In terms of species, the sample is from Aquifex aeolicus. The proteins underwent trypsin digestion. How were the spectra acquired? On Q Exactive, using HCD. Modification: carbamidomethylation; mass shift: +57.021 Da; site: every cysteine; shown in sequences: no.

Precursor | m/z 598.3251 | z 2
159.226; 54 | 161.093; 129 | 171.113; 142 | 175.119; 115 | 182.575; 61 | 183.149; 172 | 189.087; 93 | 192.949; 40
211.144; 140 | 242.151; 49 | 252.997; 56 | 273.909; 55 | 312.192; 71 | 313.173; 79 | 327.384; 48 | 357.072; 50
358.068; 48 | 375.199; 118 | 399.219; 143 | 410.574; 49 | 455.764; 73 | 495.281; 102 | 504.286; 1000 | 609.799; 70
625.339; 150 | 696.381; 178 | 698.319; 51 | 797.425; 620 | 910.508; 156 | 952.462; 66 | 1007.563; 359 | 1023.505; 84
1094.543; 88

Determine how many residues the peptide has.
Peptide length = 11 residues.

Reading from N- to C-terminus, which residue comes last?
Arginine, i.e. R.

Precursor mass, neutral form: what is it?
(m/z − 1.00728) × 2 = 1194.636 Da.

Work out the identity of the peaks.
mz,ion
504.29,y9++
797.43,y7+
1007.56,y9+
696.38,y6+
183.15,internal PL-CO
910.51,y8+
625.34,y5+
399.22,b4+
211.14,internal PL
161.09,a2+
375.20,y3+
175.12,y1+
495.28,y9-H2O++
189.09,b2+
313.17,y5++
455.76,y8++
312.19,internal TPL

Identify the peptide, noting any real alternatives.
#1 STPLTAHIAER [99%]

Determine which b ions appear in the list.
b2 and b4.